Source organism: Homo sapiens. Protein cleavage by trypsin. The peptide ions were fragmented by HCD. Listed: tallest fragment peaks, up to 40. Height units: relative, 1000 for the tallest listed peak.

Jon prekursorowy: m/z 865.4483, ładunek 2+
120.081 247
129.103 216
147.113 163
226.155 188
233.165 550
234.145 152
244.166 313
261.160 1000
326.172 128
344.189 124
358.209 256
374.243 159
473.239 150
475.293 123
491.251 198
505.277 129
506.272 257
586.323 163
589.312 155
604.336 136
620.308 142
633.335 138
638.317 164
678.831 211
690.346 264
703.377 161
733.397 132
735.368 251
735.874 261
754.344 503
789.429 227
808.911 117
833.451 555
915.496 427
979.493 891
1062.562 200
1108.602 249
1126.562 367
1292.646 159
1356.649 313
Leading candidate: LFITEFPKPEFM(ox)SK (secure)
Modified residues: oxidation on M12 | Molecular formula: C83H124N16O22S | Theoretical neutral mass: 1728.8797 Da | Precursor mass error: +1.4 ppm | Share of listed intensity explained: 77% | Protein match: 5'-AMP-activated protein kinase subunit gamma-1 (PRKAG1, P54619) | Taxon: Homo sapiens | Neutral mass: 1728.882 Da
Peak labels:
120.081,imm(F)
129.103,y1-H2O
147.113,y1
226.155,int PK
233.165,a2
234.145,y2
261.160,b2
374.243,b3
475.293,b4
491.251,int FITE
586.323,b5-H2O
604.336,b5
678.831,y11²⁺
690.346,y6-CH4SO
703.377,y12-CH4SO²⁺
733.397,b6-H2O
735.368,y12²⁺
735.874,y12²⁺ iso1
754.344,y6
808.911,y13²⁺
833.451,prec-CH4SO²⁺
915.496,y8-CH4SO
979.493,y8
1062.562,y9-CH4SO
1126.562,y9
1292.646,y11-CH4SO
1356.649,y11